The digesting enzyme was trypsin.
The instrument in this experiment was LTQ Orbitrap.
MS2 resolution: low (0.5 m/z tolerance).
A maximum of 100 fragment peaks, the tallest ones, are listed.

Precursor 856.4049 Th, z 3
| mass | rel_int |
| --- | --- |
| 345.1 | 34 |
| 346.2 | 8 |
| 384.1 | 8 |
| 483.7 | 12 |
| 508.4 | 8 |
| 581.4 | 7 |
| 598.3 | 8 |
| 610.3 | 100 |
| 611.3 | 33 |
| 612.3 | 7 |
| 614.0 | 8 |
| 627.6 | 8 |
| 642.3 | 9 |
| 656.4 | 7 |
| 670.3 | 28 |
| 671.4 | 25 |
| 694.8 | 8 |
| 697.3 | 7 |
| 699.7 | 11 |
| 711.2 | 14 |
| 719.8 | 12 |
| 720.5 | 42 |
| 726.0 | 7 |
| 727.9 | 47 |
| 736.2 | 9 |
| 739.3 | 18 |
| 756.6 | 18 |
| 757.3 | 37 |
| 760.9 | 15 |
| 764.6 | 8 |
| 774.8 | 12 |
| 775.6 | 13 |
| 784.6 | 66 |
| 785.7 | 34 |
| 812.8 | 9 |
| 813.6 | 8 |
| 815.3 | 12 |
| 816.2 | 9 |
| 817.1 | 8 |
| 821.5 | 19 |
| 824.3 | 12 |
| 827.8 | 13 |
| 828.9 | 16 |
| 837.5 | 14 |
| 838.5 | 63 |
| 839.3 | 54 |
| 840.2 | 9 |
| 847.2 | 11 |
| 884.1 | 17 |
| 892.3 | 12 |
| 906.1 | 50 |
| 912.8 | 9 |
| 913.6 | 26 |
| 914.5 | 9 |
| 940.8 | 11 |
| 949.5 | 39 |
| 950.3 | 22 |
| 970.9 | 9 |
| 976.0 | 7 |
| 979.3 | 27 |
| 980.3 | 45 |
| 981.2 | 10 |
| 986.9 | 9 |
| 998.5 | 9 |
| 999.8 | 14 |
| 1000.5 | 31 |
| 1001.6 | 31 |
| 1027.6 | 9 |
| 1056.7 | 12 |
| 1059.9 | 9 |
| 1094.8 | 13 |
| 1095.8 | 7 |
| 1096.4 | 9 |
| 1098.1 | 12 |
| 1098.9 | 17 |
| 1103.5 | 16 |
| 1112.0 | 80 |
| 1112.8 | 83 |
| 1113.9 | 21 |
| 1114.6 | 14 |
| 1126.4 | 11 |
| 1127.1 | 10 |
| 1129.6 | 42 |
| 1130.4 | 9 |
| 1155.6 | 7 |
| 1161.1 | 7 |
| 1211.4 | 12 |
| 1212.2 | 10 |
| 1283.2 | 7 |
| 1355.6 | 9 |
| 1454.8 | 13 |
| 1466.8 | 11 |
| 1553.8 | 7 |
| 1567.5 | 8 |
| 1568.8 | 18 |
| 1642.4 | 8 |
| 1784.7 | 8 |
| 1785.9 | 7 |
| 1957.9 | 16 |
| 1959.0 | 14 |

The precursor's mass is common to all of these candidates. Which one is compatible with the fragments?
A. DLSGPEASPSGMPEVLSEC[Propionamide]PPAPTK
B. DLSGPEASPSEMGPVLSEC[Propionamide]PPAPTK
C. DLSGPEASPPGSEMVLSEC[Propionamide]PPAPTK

A

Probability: 0.90
Peak assignments:
mz,ion
345.1,y3
581.4,b6-H2O
610.3,y6
611.3,y6 iso1
614.0,b13 2+
642.3,a7
670.3,b7
719.8,y13 2+
727.9,b15 2+
739.3,b8-H2O
757.3,b8
775.6,b16-H2O 2+
784.6,b16 2+ or y7
827.8,b17 2+
892.3,b18 2+
906.1,y17 2+
913.6,y8
914.5,y8 iso1
949.5,y18 2+
976.0,y19-H2O 2+
979.3,b19 2+
998.5,b11
1000.5,y9
1098.1,y21 2+
1112.0,b22 2+
1126.4,y22 2+
1129.6,b12
1130.4,b12 iso1
1211.4,b24 2+
1355.6,b14
1454.8,b15
1567.5,b16
1957.9,b19
1959.0,b19 iso1